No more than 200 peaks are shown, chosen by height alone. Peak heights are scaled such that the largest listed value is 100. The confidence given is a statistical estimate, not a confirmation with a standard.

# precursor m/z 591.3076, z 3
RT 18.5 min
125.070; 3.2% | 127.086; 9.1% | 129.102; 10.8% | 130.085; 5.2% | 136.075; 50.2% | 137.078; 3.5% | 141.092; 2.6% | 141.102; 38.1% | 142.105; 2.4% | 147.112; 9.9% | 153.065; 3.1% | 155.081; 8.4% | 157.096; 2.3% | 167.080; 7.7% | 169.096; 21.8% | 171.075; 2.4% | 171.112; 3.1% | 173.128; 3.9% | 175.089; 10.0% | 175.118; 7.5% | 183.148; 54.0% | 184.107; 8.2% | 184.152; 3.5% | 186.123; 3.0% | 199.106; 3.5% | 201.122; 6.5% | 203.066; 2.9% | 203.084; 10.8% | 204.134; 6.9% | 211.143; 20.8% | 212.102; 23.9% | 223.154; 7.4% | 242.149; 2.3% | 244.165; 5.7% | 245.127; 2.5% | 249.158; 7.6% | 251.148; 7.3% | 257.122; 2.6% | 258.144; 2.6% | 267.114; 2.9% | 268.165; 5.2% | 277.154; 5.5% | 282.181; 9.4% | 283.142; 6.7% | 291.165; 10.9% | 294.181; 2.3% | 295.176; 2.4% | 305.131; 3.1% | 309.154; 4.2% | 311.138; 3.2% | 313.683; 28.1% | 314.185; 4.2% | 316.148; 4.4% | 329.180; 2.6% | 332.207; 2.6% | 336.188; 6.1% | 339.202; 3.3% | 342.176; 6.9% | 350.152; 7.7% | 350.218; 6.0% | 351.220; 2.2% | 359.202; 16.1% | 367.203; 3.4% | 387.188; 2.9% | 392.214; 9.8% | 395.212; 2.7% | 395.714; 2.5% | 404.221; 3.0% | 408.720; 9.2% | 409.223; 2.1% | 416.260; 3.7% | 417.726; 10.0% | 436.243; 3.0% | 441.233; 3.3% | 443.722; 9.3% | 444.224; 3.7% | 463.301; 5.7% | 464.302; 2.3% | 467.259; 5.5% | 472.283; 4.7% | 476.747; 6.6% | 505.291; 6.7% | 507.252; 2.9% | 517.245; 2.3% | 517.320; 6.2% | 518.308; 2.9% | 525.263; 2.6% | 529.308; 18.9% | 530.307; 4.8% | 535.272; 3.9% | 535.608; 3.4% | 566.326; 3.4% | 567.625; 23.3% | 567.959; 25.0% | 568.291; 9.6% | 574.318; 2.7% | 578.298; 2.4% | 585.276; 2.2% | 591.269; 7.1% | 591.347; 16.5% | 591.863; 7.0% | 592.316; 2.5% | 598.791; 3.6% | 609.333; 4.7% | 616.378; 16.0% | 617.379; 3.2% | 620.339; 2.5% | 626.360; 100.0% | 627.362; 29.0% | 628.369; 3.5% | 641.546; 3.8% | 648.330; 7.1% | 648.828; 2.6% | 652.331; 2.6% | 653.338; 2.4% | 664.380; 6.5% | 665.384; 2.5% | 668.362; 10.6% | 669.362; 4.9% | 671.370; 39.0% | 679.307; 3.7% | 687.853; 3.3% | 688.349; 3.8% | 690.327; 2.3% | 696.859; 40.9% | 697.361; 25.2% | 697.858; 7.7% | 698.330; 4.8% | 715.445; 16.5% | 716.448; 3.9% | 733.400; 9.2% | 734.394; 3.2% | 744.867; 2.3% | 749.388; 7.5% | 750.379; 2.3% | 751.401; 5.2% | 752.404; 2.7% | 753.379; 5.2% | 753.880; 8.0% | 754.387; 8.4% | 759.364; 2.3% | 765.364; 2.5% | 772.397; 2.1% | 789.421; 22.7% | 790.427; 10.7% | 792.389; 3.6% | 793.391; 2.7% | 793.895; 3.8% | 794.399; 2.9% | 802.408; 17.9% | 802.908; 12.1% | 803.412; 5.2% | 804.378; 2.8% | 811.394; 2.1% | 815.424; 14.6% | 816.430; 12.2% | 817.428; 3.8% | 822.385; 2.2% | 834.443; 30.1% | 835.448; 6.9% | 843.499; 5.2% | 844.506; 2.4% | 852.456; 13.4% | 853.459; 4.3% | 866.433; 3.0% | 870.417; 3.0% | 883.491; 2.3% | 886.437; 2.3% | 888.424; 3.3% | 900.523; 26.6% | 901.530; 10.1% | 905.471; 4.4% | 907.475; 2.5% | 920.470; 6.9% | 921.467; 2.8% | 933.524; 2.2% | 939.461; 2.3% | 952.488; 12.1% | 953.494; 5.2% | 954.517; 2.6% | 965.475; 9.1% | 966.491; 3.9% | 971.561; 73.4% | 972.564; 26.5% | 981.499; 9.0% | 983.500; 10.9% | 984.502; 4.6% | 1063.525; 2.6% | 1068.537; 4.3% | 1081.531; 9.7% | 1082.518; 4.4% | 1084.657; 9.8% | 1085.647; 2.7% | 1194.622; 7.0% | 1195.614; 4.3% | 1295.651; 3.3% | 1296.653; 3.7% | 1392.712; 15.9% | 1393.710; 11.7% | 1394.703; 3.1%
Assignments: 129.102 y(1)-H2O; 130.085 y(1)-NH3; 136.075 Imm-Y; 137.078 Imm-Y M+1; 141.102 a(2); 142.105 a(2) M+1; 147.112 y(1); 169.096 b(2); 186.123 y(2)-H2O; 204.134 y(2); 291.165 y(3); 309.154 internal PPN; 392.214 y(4); 441.233 internal PTLE; 476.747 y(8)^2; 505.291 y(5); 507.252 internal PPNPT; 535.272 y(14)^3; 535.608 y(14)^3 M+1; 567.625 y(15)^3; 567.959 y(15)^3 M+1; 568.291 y(15)^3 M+2; 578.298 b(6); 620.339 internal PPNPTL; 648.330 y(11)^2; 648.828 y(11)^2 M+1; 652.331 internal PNPTLE; 668.362 y(6); 669.362 y(6) M+1; 687.853 y(12)-H2O^2; 688.349 y(12)-NH3^2; 696.859 y(12)^2; 697.361 y(12)^2 M+1; 697.858 y(12)^2 M+2; 744.867 y(13)-H2O^2; 753.880 y(13)^2; 754.387 y(13)^2 M+1; 793.895 y(14)-NH3^2; 794.399 y(14)-NH3^2 M+1; 802.408 y(14)^2; 802.908 y(14)^2 M+1; 803.412 y(14)^2 M+2; 815.424 y(7); 816.430 y(7) M+1; 817.428 y(7) M+2; 939.461 b(9)-H2O; 952.488 y(8); 953.494 y(8) M+1; 1063.525 y(9)-H2O; 1081.531 y(9); 1194.622 y(10); 1295.651 y(11); 1296.653 y(11) M+1; 1392.712 y(12); 1393.710 y(12) M+1; 1394.703 y(12) M+2
Call: APPNPTLEHFYLTSGK
ID confidence: 0.99
Mods: none
Precursor error: +3.9 ppm
Cleavages seen: 15 of 15

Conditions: Taxon: Canis lupus lupus. The sample: material: periodontal ligament stem cells. The protease used was trypsin. Data acquired on Q Exactive.